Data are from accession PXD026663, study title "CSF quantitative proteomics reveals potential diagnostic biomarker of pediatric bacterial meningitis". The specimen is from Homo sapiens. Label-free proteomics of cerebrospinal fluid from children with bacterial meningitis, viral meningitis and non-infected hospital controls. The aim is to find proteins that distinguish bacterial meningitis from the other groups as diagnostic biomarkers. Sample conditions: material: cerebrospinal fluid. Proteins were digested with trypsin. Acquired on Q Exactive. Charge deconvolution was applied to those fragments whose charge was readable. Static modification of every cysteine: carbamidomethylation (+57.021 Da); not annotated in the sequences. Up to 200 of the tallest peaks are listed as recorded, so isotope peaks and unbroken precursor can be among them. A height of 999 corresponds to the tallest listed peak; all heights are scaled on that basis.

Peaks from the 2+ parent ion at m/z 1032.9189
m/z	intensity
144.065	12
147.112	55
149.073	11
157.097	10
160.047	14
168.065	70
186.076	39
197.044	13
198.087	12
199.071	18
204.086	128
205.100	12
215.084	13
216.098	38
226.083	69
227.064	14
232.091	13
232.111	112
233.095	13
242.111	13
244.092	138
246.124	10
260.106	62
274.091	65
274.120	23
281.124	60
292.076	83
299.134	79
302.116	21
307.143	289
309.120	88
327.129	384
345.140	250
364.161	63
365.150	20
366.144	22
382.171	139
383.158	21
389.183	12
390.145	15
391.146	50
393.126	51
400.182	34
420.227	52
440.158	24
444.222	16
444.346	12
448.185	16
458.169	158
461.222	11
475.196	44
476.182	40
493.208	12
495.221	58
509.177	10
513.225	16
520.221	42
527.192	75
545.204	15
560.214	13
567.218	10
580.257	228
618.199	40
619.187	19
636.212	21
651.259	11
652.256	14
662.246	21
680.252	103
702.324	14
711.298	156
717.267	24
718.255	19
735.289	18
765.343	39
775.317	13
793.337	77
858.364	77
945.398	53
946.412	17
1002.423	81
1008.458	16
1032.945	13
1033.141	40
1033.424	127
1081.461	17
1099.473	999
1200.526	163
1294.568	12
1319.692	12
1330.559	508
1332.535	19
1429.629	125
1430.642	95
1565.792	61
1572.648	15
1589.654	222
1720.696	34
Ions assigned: 147.112 is y1 | 205.100 is int. TM-CO | 215.084 is int. TM-H2O | 216.098 is a2 | 226.083 is b2-H2O | 227.064 is b2-NH3 | 232.111 is int. CV-CO | 233.095 is int. TM | 244.092 is b2 | 260.106 is int. CV | 274.120 is int. CI | 292.076 is int. MC | 307.143 is y2 | 327.129 is b3-H2O | 345.140 is b3 | 391.146 is int. MCV | 393.126 is int. TMC | 420.227 is y3 | 448.185 is a4 | 458.169 is b4-H2O | 475.196 is int. CVNT | 476.182 is b4 | 580.257 is y4 | 618.199 is b5-H2O | 619.187 is b5-NH3 | 636.212 is b5 | 711.298 is y5 | 717.267 is b6-H2O | 718.255 is b6-NH3 | 858.364 is y6 | 945.398 is y7 | 1002.423 is y8 | 1330.559 is y11 | 1429.629 is y12 | 1430.642 is y12 iso1 | 1589.654 is y13 | 1720.696 is y14
Candidate: ENTMCVNTP(ox)GSFMCICK (secure, 99%)
PTMs: oxidation on P9; Calculated monoisotopic mass: 2063.8243 Da; Explained intensity: 54%; Cleavages seen: 13 of 16; From protein: Protein kinase C-binding protein NELL2 (NELL2, Q99435); Precursor neutral mass: 2063.823 Da; Stretches of unproven order: E1-N2, N7-P9